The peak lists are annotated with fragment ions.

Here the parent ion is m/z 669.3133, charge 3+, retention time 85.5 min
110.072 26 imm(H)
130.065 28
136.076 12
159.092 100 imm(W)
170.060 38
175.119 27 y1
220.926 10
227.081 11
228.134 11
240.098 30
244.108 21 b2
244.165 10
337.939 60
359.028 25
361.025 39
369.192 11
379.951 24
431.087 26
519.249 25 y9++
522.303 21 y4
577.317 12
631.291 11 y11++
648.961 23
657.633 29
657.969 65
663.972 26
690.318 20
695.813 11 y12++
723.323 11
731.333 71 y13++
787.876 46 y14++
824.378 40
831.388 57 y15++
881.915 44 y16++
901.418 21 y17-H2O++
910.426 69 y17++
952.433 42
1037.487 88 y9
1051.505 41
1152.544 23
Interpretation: WGTSLAESHPSESDFSLR
Est. probability: 99%
Mods: none
Chemical formula: C87H128N24O31
Monoisotopic mass: 2004.9177 Da
Explained intensity: 49%
Bond coverage: 10 of 17
Precursor neutral mass: 2004.918 Da
Order not fixed by the main ion series: S8-H9, P10-D14, F15-L17

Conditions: The sample comes from Homo sapiens. Experimental condition: strain: U2OS; material: cells; method: Q Exactive HF. The proteins had been digested by trypsin. Note that fragmentation was by HCD.